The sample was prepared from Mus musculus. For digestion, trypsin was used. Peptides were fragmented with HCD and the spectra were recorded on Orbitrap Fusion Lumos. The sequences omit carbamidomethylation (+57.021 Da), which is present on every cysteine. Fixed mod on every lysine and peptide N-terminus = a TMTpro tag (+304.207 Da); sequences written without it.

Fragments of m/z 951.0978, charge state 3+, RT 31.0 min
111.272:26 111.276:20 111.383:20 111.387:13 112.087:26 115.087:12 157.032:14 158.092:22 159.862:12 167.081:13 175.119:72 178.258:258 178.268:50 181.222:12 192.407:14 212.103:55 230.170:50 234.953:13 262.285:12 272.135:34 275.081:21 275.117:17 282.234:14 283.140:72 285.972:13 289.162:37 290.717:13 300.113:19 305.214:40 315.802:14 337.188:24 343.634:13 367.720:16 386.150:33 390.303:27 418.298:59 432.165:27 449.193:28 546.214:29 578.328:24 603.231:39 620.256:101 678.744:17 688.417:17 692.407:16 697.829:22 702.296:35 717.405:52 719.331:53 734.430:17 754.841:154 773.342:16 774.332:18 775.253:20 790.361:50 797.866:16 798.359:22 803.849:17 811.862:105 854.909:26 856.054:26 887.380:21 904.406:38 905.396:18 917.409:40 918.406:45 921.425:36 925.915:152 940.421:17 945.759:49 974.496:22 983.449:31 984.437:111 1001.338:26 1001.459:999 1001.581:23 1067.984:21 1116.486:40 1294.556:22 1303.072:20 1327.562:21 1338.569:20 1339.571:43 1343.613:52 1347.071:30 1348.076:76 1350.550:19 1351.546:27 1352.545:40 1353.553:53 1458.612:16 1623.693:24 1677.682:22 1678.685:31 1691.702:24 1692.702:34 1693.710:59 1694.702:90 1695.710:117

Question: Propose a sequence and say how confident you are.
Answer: LCRPCQCNDNIDPNAVGNCNR
Estimated confidence: 0.99

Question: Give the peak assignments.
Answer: [(112.087, "immonium R-NH3"), (158.092, "y1-NH3"), (175.119, "y1"), (212.103, "internal-PN"), (272.135, "y2-NH3"), (275.081, "internal-CN"), (283.140, "internal-PNA"), (289.162, "y2"), (305.214, "whole tag"), (367.720, "b3++"), (386.150, "internal-PCQ"), (390.303, "a1"), (418.298, "b1"), (432.165, "y3-NH3"), (449.193, "y3"), (546.214, "y4-NH3"), (578.328, "b2"), (603.231, "y5-NH3"), (620.256, "y5"), (702.296, "y6-NH3"), (717.405, "b3-NH3"), (719.331, "y6"), (734.430, "b3"), (754.841, "b9++"), (773.342, "y7-NH3"), (775.253, "internal-PCQCND"), (790.361, "y7"), (811.862, "b10++"), (887.380, "y8-NH3"), (904.406, "y8"), (917.409, "b12-NH3++"), (925.915, "b12++"), (974.496, "b5-NH3"), (984.437, "y9-NH3"), (1001.459, "y9"), (1116.486, "y10"), (1343.613, "y12")]